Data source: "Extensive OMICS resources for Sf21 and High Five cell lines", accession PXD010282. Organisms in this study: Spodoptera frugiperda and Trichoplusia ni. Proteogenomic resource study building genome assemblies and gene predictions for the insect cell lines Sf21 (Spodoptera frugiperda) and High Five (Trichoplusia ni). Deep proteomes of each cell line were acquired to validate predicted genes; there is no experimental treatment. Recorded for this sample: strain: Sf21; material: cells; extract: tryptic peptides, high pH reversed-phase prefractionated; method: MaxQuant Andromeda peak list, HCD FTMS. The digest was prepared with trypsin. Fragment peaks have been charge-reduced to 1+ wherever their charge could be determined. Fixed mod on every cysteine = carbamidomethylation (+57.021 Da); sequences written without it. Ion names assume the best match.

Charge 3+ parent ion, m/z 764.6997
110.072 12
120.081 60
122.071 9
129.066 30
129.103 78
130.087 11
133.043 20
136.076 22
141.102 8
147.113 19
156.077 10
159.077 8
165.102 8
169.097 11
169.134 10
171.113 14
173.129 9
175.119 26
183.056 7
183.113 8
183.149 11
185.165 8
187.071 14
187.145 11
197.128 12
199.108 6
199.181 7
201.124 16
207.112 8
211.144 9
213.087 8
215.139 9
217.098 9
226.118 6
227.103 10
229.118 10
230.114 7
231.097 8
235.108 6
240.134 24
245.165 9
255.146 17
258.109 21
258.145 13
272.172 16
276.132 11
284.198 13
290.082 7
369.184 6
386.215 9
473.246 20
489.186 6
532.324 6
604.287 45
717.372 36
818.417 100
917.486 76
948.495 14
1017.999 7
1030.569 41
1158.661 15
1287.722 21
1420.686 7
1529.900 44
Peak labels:
129.066 → b2
133.043 → imm C(cam)
159.077 → int(GE-CO)
173.129 → int(VT-CO)
175.119 → y1
183.113 → int(VT-H2O)
187.071 → int(GE)
187.145 → int(TI-CO)
197.128 → int(TI-H2O)
201.124 → int(VT)
213.087 → int(TE-H2O)
215.139 → int(TI)
229.118 → int(EV)
230.114 → a3
231.097 → int(TE)
240.134 → int(EK-H2O)
255.146 → y2-NH3
258.109 → b3
258.145 → int(EK)
272.172 → y2
290.082 → int(EC)
369.184 → y3-NH3
386.215 → y3
473.246 → y4
489.186 → int(TEEE)
604.287 → y5
717.372 → y6
818.417 → y7
917.486 → y8
1017.999 → y17 2+
1030.569 → y9
1158.661 → y10
1287.722 → y11
Possible identities:
1. AGECTEEEVEKIVTIMSNPR (secure)
PTMs: only the fixed ones | Molecular formula: C94H158N26O36S2 | Precursor error: -0.0 ppm | Bonds covered: 13 of 19 | Protein match: Small ribosomal subunit protein uS13 (RpS18, Q962R1) | Residues the ladder does not order: A1-G2, C4-V9